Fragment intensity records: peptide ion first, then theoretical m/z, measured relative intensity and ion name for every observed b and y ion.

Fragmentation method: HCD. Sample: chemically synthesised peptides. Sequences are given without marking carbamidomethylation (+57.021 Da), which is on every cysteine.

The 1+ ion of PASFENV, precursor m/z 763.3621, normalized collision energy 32
> 118.086, 30 = y1
> 169.097, 559 = b2
> 232.129, 260 = y2
> 256.129, 999 = b3
> 361.172, 60 = y3
> 403.198, 270 = b4
> 508.240, 60 = y4
> 532.240, 659 = b5
> 646.283, 220 = b6

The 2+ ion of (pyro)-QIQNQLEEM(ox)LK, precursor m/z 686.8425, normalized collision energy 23
> 147.113, 300 = y1
> 225.123, 180 = b2
> 260.197, 160 = y2
> 353.182, 819 = b3
> 407.232, 230 = y3
> 453.734, 30 = y7++
> 467.225, 250 = b4
> 510.755, 130 = y8++
> 536.275, 639 = y4
> 574.784, 420 = y9++
> 595.283, 929 = b5
> 665.317, 999 = y5
> 708.367, 440 = b6
> 778.401, 999 = y6
> 837.410, 100 = b7
> 906.460, 330 = y7
> 966.453, 60 = b8
> 1020.503, 549 = y8
> 1113.488, 50 = b9

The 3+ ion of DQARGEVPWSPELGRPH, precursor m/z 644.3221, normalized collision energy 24
> 156.077, 30 = y1
> 253.130, 30 = y2
> 290.172, 20 = y5++
> 378.685, 40 = b7++
> 403.219, 999 = y7++
> 409.231, 10 = y3
> 427.212, 240 = b8++
> 446.735, 310 = y8++
> 466.252, 160 = y4
> 520.251, 80 = b9++
> 563.767, 230 = b10++
> 579.336, 120 = y5
> 588.301, 180 = y10++
> 657.295, 50 = b6
> 676.815, 10 = b12++
> 708.379, 70 = y6
> 756.363, 440 = b7
> 805.432, 569 = y7
> 839.918, 40 = b15++
> 844.437, 10 = y15++
> 892.464, 160 = y8
> 1039.496, 120 = b9
> 1078.543, 30 = y9
> 1126.528, 230 = b10